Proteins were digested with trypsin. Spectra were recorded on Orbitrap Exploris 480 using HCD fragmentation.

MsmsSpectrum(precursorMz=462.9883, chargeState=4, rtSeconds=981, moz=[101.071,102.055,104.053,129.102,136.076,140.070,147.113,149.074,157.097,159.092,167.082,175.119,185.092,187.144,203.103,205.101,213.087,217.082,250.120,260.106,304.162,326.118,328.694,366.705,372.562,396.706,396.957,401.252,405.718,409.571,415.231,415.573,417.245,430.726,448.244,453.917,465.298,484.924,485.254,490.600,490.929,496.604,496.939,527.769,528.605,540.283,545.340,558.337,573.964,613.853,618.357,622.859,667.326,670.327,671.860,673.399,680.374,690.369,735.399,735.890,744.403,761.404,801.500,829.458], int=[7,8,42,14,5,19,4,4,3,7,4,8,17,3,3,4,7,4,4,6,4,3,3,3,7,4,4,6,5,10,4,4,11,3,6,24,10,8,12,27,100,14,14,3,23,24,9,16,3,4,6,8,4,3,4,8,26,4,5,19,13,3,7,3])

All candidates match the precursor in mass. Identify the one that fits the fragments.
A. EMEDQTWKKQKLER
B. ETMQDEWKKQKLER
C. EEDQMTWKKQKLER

B; ETMQDEWKKQKLER. The b and y ion matches total 11 for A, 18 for B and 11 for C.

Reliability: almost certain, 99%
Fragment ions:
- imm. M, 104.053
- y10++, 680.374
- y10+++, 453.917
- y12+++, 540.283
- y11-NH3++, 735.890
- y8++, 558.337
- y11+++ isotope, 496.939
- y11+++, 496.604
- y11++, 744.403
- y3, 417.245
- y7++, 465.298
- y4, 545.340
- y1, 175.119
- y5, 673.399
- a1, 102.055
- y9++, 622.859
- y8+++, 372.562
- imm. W, 159.092
- y6, 801.500
- imm. Q, 101.071
- b2-H2O, 213.087
- y6++, 401.252
- internal MQ, 260.106
- y11-H2O++, 735.399
- y9+++, 415.573
- y2, 304.162
- y9-H2O++, 613.853
- y10-NH3++, 671.860
- y5-NH3++, 328.694
- a2, 203.103
- y13+++, 573.964
- y13++++, 430.726